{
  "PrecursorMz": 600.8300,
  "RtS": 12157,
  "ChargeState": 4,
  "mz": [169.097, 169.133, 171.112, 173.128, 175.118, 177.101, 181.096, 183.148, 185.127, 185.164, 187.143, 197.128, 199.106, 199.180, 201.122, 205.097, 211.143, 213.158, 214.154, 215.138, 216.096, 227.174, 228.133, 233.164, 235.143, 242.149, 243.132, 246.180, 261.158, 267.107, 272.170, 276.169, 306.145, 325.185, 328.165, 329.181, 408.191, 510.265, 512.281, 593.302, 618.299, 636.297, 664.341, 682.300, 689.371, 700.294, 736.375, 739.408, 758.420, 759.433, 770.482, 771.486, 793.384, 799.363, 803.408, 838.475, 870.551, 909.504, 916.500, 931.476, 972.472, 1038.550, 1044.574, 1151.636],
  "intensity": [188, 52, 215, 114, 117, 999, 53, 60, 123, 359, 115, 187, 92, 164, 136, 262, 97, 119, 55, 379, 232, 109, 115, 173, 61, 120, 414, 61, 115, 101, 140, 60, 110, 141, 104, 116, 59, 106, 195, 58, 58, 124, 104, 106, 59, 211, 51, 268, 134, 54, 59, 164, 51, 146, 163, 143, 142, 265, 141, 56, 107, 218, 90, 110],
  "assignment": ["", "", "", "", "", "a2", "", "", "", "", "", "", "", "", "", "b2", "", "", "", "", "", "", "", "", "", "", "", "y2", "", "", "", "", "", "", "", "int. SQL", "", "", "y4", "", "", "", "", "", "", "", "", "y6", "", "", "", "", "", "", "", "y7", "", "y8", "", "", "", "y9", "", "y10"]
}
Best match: GFIEIKPTFSQLEAVNLHEVK with an M+1 precursor - 90%
PTMs: none
Formula: C111H175N27O32
Monoisotopic mass: 2398.2896 Da
Intensity explained: 28%
Backbone bonds with an ion: 8 of 20
Source protein: Platelet-derived growth factor receptor alpha (PDGFRA, P16234)
Precursor neutral mass: 2399.291 Da (M+1 peak)
Residues whose order the peaks leave open: G1-F2, I3-Q11, N16-L17, H18-E19, V20-K21

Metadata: The sample derives from Homo sapiens. The sample: material: eutopic endometrial stromal cells; clinical group: control (no endometriosis); method: SILAC spike-in standard, Q Exactive LC-MS/MS. The digesting enzyme was trypsin. Fragmentation was done with HCD.